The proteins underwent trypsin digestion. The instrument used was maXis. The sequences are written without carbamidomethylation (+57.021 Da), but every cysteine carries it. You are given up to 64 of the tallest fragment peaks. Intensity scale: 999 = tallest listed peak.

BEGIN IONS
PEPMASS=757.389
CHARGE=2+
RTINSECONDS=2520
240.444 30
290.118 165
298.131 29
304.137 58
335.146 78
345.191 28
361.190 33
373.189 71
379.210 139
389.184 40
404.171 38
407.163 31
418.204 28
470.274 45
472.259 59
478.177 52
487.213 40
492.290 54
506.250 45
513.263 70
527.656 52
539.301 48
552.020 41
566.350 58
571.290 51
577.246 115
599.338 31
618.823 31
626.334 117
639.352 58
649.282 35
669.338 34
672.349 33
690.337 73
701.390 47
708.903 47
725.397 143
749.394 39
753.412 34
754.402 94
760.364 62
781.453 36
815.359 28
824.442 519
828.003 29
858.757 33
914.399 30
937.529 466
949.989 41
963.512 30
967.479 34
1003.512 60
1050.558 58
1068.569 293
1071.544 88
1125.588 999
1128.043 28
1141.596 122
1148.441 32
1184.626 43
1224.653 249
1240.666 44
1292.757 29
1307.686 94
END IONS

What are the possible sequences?
AAM(+15.99)VGMLANFLGFR, 0.99

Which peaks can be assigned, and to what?
b3 290.118
a4 361.190
int(GMLA) 373.189
y3 379.210
b4 389.184
y4 492.290
b6 577.246
b7-64 626.334
y5 639.352
b7 690.337
y6 753.412
y7 824.442
y8 937.529
y9 1068.569
y10 1125.588
y11 1224.653
y12-64 1307.686

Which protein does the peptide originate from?
Angiotensinogen (AGT, P01019), residues 94 to 107.

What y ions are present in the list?
y3, y4, y5, y6, y7, y8, y9, y10 and y11.